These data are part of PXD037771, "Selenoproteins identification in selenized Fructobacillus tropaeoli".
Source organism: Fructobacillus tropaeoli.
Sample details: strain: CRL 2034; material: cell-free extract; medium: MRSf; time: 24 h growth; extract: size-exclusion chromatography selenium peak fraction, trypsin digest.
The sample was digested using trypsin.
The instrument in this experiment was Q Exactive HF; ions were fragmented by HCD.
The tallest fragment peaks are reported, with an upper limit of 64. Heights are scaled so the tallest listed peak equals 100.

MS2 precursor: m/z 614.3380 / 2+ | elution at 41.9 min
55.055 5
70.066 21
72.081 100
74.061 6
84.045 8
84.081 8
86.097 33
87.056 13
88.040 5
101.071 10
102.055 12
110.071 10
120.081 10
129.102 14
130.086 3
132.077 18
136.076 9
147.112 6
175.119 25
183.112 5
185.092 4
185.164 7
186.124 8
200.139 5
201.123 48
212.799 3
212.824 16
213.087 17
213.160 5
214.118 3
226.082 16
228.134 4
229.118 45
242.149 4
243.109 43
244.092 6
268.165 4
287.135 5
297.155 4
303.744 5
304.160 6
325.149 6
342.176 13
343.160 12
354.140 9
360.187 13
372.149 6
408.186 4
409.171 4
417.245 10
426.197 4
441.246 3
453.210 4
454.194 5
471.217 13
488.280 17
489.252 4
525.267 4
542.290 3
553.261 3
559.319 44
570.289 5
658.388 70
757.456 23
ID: VENQVVAAIER
Certainty: very strong
Modifications: none; Chemical formula: C52H90N16O18; Share of listed intensity explained: 73%; Bonds covered: 9 of 10; Order taken from the database: V1-E2
Fragment ions:
72.081 → imm(V)
84.045 → imm(E-H2O)
86.097 → imm(L/I)
87.056 → imm(N)
101.071 → imm(Q)
102.055 → imm(E)
175.119 → y1
200.139 → internal QV-CO
201.123 → a2
226.082 → internal EN-H2O
228.134 → internal QV
229.118 → b2
242.149 → internal VAA
243.109 → internal NQ
244.092 → internal EN
287.135 → y2-NH3
304.160 → y2
325.149 → b3-H2O
342.176 → internal NQV
343.160 → b3
354.140 → internal ENQ-H2O
372.149 → internal ENQ
417.245 → y3
441.246 → internal NQVV
453.210 → b4-H2O
454.194 → b4-NH3
471.217 → b4
488.280 → y4
542.290 → y5-NH3
553.261 → b5-NH3
559.319 → y5
570.289 → b5
658.388 → y6
757.456 → y7